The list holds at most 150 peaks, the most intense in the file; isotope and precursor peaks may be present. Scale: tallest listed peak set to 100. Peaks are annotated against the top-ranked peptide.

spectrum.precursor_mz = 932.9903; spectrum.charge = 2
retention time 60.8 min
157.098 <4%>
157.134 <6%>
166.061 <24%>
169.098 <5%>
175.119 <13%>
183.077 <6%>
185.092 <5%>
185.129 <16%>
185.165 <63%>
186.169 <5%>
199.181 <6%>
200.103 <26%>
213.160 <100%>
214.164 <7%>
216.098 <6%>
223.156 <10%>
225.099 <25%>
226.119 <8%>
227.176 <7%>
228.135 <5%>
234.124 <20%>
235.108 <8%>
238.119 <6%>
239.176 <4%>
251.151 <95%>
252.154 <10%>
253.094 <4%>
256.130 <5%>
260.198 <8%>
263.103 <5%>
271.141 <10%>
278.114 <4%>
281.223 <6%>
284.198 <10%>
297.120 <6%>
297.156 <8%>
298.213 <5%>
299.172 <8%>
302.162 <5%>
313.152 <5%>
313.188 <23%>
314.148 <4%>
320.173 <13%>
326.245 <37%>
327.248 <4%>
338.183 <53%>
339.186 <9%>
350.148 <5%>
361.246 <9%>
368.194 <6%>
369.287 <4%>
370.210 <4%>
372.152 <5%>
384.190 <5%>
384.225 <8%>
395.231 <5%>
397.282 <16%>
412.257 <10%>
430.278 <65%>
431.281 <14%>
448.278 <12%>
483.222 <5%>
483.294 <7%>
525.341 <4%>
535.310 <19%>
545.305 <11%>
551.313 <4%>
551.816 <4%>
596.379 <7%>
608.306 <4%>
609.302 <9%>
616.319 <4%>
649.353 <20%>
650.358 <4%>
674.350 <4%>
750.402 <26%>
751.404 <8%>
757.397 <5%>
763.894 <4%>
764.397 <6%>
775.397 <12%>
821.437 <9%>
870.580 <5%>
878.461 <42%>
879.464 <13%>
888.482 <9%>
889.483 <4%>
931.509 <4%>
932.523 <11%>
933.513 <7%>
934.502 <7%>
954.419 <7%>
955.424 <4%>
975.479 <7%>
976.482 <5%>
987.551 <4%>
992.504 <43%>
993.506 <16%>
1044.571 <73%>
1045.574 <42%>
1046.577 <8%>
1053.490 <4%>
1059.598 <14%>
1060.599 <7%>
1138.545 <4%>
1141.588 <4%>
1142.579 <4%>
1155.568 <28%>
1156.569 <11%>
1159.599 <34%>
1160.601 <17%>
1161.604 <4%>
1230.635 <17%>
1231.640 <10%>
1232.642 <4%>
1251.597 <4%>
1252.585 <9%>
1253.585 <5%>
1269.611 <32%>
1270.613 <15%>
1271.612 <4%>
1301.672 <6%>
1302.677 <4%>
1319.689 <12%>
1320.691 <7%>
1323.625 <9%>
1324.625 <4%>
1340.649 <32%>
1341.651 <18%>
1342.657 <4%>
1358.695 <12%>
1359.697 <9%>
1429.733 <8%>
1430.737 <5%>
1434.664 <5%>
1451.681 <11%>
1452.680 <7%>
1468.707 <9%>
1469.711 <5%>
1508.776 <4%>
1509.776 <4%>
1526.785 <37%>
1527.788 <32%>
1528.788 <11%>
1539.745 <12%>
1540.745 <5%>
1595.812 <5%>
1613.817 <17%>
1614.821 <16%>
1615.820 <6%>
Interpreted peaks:
185.165  a2
186.169  a2 13C
213.160  b2
214.164  b2 13C
260.198  y2
271.141  int AQA
298.213  int IIA
313.188  int IAQ
314.148  int QAN
326.245  b3
327.248  b3 13C
361.246  y3
369.287  a4
384.225  int IAQA
397.282  b4
448.278  y4
525.341  b5
535.310  y5
596.379  b6
649.353  y6
650.358  y6 13C
750.402  y7
751.404  y7 13C
821.437  y8
878.461  y9
879.464  y9 13C
975.479  y10-NH3
976.482  y10-NH3 13C
992.504  y10
993.506  y10 13C
1138.545  y11-NH3
1155.568  y11
1156.569  y11 13C
1251.597  y12-H2O
1252.585  y12-NH3
1253.585  y12-NH3 13C
1269.611  y12
1270.613  y12 13C
1271.612  y12 13C2
1323.625  y13-NH3
1324.625  y13-NH3 13C
1340.649  y13
1341.651  y13 13C
1342.657  y13 13C2
1451.681  y14-NH3
1452.680  y14-NH3 13C
1468.707  y14
1469.711  y14 13C
1539.745  y15
1540.745  y15 13C
Top hit: VIIAQANYNGATNSSTIK [very high]
PTMs: none
Formula: C80H133N23O28
Calculated mass: 1863.9690 Da
Precursor mass error: -1.6 ppm
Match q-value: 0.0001
Organism: Fusobacterium nucleatum
Measured neutral mass: 1863.966 Da
Residues whose order the peaks leave open: V1-I2, I17-K18

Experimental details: Sample from Fusobacterium nucleatum subsp. nucleatum ATCC 23726. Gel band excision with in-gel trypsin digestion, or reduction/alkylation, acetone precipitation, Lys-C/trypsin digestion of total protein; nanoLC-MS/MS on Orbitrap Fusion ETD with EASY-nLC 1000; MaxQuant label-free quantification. Recorded for this sample: strain: ATCC 23726; material: cells; genome: NZ_CP028109.1. Enzyme used for proteolysis: trypsin. The instrument was Orbitrap Fusion, and the fragmentation method was HCD.